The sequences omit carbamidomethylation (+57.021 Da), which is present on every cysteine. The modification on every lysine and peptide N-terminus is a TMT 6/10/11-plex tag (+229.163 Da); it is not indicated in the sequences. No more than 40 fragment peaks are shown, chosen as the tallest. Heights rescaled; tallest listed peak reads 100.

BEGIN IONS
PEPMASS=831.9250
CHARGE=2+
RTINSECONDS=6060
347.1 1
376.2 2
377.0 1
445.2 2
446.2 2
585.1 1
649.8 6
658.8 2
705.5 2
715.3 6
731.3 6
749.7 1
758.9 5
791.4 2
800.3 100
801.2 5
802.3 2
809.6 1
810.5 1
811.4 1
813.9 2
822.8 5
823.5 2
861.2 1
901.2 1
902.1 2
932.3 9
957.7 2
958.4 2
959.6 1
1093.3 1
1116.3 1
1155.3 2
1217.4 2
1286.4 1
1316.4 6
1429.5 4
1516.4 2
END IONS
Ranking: {"FPEEEAPSTVLSQ": "99%"}
Formula: C71[13C]4H116N15[15N]O26; Theoretical neutral mass: 1661.8351 Da; Share of listed intensity explained: 16%; Bond coverage: 3 of 12; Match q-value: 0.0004; Protein: Dolichyl-diphosphooligosaccharide--protein glycosyltransferase subunit 2 (Rpn2, Q9DBG6); Position in protein: 505-517; Species: Mus musculus; Cleavage: one end was not made by the enzyme; Stretches of unproven order: F1-A6, P7-V10, S12-Q13
Fragment matches:
* 731.3 = y7
* 932.3 = b6
* 1316.4 = b10
* 1429.5 = b11
* 822.8 = prec-H2O²⁺

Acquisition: Sample origin: Mus musculus. Sample details: material: jejunal tissue. Digestion enzyme: trypsin. Fragmentation was carried out by CID, with Orbitrap Fusion Lumos as the instrument. Fragment tolerance: 0.5 m/z.